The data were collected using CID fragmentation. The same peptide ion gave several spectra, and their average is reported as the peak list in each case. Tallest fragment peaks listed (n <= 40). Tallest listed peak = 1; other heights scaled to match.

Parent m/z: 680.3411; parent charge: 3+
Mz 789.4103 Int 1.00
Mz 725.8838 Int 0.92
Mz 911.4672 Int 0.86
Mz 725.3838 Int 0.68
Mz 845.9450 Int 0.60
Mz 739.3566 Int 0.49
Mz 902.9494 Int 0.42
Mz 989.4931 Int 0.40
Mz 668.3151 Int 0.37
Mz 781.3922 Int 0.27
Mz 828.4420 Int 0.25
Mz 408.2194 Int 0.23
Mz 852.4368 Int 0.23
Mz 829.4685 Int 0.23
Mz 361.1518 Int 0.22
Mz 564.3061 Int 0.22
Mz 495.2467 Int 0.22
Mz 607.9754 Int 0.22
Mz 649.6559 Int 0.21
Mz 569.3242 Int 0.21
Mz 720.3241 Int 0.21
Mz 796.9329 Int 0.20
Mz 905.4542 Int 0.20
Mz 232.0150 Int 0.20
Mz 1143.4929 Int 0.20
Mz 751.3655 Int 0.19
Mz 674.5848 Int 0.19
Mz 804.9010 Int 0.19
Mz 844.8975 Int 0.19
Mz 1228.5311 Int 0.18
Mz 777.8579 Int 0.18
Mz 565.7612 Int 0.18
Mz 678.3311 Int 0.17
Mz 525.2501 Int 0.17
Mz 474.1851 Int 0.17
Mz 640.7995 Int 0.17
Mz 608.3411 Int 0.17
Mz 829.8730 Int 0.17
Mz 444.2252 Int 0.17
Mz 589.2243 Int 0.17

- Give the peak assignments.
  495.2467 = y9^2+; 564.3061 = y15^3+; 607.9754 = y16^3+; 608.3411 = y11^2+; 668.3151 = y6; 725.3838 = y13^2+; 725.8838 = y13^2+ isotope; 739.3566 = y7; 789.4103 = y14^2+; 844.8975 = b15-18^2+; 845.9450 = y15^2+; 852.4368 = y8; 902.9494 = y16-17^2+; 911.4672 = y16^2+; 989.4931 = y9

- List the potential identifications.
    GC[Carbamidomethyl]MLQYALLHLAGYDSVK	99%